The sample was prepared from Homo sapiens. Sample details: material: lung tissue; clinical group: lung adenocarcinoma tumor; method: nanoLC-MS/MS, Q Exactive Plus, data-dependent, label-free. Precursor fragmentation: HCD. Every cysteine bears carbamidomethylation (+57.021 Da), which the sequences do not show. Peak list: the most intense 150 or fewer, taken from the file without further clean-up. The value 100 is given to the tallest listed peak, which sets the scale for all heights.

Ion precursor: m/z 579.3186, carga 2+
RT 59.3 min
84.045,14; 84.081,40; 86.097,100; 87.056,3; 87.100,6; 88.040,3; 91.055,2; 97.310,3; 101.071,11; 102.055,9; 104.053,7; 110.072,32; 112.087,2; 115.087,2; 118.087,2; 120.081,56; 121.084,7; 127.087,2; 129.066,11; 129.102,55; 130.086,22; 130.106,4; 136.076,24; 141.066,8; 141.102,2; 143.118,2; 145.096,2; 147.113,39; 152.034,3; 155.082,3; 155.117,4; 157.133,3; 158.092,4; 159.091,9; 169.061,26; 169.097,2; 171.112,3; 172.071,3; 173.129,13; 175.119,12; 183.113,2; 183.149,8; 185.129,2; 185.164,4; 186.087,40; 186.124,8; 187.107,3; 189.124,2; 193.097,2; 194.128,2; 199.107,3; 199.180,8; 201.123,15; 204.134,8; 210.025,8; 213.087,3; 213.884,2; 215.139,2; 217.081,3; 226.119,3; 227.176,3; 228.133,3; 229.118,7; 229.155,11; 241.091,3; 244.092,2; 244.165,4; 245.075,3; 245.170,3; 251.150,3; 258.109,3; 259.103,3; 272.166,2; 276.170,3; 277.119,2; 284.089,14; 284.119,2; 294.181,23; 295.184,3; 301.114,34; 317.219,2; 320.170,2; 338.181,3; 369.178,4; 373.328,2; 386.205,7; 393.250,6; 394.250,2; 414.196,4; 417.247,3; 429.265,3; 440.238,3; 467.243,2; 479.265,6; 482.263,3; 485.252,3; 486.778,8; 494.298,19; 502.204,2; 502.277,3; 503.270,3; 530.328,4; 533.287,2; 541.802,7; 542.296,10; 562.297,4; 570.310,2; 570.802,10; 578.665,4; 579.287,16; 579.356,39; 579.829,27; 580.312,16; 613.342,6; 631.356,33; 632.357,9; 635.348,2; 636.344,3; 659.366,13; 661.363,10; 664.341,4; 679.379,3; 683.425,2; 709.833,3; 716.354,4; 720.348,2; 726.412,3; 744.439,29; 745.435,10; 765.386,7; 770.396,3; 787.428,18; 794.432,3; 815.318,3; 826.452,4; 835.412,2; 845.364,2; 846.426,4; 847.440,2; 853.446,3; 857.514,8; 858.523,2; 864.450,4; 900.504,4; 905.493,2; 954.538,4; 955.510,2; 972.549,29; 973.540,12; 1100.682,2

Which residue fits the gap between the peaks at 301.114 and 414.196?
Subtraction gives 113.082, which matches the residue mass of leucine or isoleucine (L/I) (113.084).

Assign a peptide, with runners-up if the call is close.
GQDLLHTVFK, near certain

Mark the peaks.
y1 = 147.113 | y2 = 294.181 | y3 = 393.250 | y4 = 494.298 | y5 = 631.356 | y6 = 744.439 | y7++ = 429.265 | y8 = 972.549 | y8++ = 486.778 | b2 = 186.087 | b3 = 301.114 | b4 = 414.196 | b6 = 664.341 | b7 = 765.386 | b8 = 864.450 | y1-H2O = 129.102 | y1-NH3 = 130.086 | y2-H2O = 276.170 | y5-H2O = 613.342 | y8-H2O = 954.538 | y9-H2O++ = 541.802 | y9-NH3++ = 542.296 | b2-NH3 = 169.061 | b3-NH3 = 284.089 | a2 = 158.092 | a4 = 386.205 | a6 = 636.344 | precursor-H2O++ = 570.310 | precursor-NH3++ = 570.802 | internal TV-CO = 173.129 | internal TV-H2O = 183.113 | internal LL-CO = 199.180 | internal TV = 201.123 | internal LL = 227.176 | internal DL = 229.118 | internal QD = 244.092 | internal LH = 251.150 | internal HTV-H2O = 320.170 | internal HTV = 338.181 | internal HTVF = 485.252 | immonium Q-NH3 = 84.045 | immonium K-NH3 = 84.081 | immonium L/I = 86.097 | immonium D = 88.040 | immonium Q = 101.071 | immonium H = 110.072 | immonium F = 120.081 | immonium L/I iso1 = 87.100 | immonium F iso1 = 121.084 | y1-H2O iso1 = 130.106 | y2 iso1 = 295.184 | y3 iso1 = 394.250 | y5 iso1 = 632.357

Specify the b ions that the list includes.
b2, b3, b4, b6, b7 and b8.